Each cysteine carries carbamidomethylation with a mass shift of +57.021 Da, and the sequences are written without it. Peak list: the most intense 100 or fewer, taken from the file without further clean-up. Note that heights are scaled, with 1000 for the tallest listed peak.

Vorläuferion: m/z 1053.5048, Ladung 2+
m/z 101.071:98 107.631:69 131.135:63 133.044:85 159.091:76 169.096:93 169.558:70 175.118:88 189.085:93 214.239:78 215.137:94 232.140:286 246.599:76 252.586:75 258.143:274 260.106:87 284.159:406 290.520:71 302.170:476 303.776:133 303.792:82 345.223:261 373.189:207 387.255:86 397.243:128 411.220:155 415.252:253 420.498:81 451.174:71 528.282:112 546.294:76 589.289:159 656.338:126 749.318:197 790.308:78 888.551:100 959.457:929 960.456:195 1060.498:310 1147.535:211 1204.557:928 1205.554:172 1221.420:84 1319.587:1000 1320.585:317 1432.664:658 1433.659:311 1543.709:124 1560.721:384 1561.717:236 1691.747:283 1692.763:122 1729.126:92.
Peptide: TSILMQLDGSTPICEDIGR, probability 90%
Modifications: only the fixed ones; Chemical formula: C87H148N24O32S2; Monoisotopic mass: 2105.0133 Da; Mass error: -8.7 ppm; Bond coverage: 15 of 18; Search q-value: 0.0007; Protein: Mitochondrial-processing peptidase subunit beta (LOC116305449, A0A6P8IZ41); Precursor neutral mass: 2104.995 Da; Residues the ladder does not order: T1-S2, P12-I13, E15-D16
What each peak is: y1 = 175.12 | y2 = 232.14 | y3 = 345.22 | y5 = 589.29 | y6 = 749.32 | y8 = 959.46 | y9 = 1060.50 | y10 = 1147.54 | y11 = 1204.56 | y12 = 1319.59 | y13 = 1432.66 | y14 = 1560.72 | y15 = 1691.75 | b2 = 189.09 | b3 = 302.17 | b4 = 415.25 | b5 = 546.29 | y14-NH3 = 1543.71 | b3-H2O = 284.16 | b4-H2O = 397.24 | b5-H2O = 528.28 | b6-H2O = 656.34 | a4 = 387.26 | internal MQ = 260.11 | internal LMQ = 373.19 | imm. Q = 101.07 | y8 isotope = 960.46 | y11 isotope = 1205.55 | y12 isotope = 1320.59 | y13 isotope = 1433.66 | y14 isotope = 1561.72 | y15 isotope = 1692.76

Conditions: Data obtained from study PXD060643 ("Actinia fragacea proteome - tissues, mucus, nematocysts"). Material from Actinia fragacea was analysed. Proteolytic enzyme: trypsin. Tandem mass spectra were obtained on Q Exactive HF by means of HCD fragmentation.